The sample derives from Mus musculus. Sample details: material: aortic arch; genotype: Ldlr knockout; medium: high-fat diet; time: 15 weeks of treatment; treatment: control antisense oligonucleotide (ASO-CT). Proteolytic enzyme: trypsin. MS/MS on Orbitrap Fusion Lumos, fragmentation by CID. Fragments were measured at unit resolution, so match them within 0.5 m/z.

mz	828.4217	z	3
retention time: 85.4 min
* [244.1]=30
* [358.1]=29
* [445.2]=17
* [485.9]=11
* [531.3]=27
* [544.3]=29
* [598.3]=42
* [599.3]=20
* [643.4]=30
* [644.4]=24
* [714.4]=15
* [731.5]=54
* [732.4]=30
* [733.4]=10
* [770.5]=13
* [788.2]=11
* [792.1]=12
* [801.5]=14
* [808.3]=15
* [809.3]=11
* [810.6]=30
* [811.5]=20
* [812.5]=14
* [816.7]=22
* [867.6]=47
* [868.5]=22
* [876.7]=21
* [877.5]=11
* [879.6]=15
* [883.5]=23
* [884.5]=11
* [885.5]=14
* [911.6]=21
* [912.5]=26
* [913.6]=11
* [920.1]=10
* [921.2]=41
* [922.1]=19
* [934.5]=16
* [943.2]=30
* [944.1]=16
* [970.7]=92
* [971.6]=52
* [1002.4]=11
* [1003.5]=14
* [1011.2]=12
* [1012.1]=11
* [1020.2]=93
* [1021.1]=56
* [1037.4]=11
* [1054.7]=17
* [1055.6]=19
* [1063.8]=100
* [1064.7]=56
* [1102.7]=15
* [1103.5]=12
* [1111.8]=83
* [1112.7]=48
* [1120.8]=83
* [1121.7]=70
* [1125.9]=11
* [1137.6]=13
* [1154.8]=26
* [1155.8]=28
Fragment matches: 244.1 y_2, 358.1 y_3, 445.2 y_4, 485.9 b_9++, 544.3 y_5, 643.4 y_6, 714.4 y_7, 770.5 b_7, 883.5 b_8, 884.5 b_8 isotope, 885.5 b_16++, 921.2 b_17++, 970.7 b_18++, 1003.5 y_10, 1011.2 b_19-H2O++, 1020.2 b_19++, 1054.7 b_20-H2O++, 1063.8 b_20++, 1120.8 b_21++
Matches:
  HYTIAALLSPYSYSTTAVVSNPQ, strong, 90%
Formula: C113H171N27O36
Calculated mass: 2482.2380 Da
Mass error: +2.1 ppm
Intensity explained: 37%
Bonds covered: 10 of 22
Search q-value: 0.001
Protein match: Transthyretin (Ttr, P07309)
Stretches of unproven order: H1-L7, P10-Y13, S14-T16, P22-Q23